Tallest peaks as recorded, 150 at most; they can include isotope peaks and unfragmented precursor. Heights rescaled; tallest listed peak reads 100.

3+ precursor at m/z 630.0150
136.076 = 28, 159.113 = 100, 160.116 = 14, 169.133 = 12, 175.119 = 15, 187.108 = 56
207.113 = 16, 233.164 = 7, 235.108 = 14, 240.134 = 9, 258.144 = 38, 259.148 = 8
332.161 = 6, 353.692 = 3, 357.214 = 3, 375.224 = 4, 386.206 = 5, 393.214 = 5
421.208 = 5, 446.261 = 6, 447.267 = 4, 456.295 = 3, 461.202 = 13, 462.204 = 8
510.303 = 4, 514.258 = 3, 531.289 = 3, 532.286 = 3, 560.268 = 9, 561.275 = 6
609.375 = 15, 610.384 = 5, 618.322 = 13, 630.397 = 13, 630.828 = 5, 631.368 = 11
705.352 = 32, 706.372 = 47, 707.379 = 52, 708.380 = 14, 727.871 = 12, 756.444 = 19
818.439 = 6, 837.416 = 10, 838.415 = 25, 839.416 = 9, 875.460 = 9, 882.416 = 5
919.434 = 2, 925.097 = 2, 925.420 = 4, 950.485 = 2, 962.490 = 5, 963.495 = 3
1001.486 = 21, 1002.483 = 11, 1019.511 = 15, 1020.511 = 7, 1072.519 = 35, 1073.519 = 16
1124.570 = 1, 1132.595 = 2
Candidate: KNGPLVFIGSGLSSQQQK, 0.99
PTMs: none
Chemical formula: C83H138N24O26
Theoretical neutral mass: 1887.0214 Da
Share of listed intensity explained: 23%
Protein: BRCA1-associated RING domain protein 1 (Bard1, O70445)
Residues: 554-571
Taxon: Mus musculus
Residues the ladder does not order: K1-L5, Q15-K18
Ions assigned: 258.144 (y2-NH3+), 705.352 (y6+), 756.444 (b7+), 609.375 (b6+), 1019.511 (y10+), 618.322 (y5+), 875.460 (y8+), 259.148 (y2-NH3+ 13C), 1020.511 (y10+ 13C), 818.439 (y7+), 962.490 (y9+), 386.206 (y3-NH3+), 610.384 (b6+ 13C), 510.303 (b5+), 963.495 (y9+ 13C), 531.289 (y4+), 514.258 (y4-NH3+), 1132.595 (y11+)

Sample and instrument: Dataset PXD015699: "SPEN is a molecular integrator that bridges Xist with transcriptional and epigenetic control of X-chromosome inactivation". Material from Mus musculus was analysed. Recorded for this sample: material: nuclear extract; extract: GFP-trap immunoprecipitate. Protease: trypsin. The measurements used Q Exactive HF-X as the mass spectrometer and HCD for fragmentation.